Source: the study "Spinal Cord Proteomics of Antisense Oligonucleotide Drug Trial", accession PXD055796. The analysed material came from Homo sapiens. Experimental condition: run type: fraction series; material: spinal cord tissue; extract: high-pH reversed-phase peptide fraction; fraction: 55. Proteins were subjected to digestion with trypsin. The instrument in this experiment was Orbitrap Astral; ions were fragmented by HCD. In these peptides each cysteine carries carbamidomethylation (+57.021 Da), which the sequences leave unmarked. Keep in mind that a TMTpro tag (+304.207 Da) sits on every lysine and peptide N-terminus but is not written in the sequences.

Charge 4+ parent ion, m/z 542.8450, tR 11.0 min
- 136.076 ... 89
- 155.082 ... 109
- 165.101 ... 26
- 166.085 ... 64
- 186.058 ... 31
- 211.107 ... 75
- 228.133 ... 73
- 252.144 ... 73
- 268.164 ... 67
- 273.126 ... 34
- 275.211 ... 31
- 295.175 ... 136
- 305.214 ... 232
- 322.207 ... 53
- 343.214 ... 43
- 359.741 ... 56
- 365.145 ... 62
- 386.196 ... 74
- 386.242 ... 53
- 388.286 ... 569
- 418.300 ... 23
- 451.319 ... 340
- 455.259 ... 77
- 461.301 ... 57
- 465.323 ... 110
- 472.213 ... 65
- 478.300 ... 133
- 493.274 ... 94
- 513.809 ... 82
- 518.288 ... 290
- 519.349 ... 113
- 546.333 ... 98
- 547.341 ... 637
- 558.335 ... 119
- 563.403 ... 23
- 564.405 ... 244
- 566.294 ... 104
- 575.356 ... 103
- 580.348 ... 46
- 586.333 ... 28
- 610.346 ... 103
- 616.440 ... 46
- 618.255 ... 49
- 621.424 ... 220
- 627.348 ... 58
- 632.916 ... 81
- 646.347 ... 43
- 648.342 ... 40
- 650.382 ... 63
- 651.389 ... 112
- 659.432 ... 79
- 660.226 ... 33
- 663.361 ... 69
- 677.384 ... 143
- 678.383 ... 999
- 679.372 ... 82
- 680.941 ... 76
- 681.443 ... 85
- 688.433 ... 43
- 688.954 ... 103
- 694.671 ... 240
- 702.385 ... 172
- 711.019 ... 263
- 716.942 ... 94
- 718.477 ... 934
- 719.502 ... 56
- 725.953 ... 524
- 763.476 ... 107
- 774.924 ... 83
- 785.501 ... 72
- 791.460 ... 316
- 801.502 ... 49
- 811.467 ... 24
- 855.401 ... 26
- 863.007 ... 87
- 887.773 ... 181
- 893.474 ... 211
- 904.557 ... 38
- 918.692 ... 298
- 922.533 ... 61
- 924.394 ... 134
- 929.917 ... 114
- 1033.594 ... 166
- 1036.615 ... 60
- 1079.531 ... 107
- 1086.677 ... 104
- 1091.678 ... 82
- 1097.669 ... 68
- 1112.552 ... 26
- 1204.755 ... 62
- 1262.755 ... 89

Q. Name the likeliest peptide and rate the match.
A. LEMILNKPGLK - 99%

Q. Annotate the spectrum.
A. PGL internal (268.164); cleaved tag (305.214); y4^2+ (359.741); b1 (418.300); y1 (451.319); a2 (519.349); b2 (547.341); y2 (564.405); y3 (621.424); y6^2+ (632.916); a3 (650.382); b3 (678.383); y7-NH3^2+ (680.941); y7-NH3^2+ 13C (681.443); b7-H2O^2+ (716.942); y4 (718.477); b7^2+ (725.953); a4 (763.476); b4 (791.460); b5 (904.557)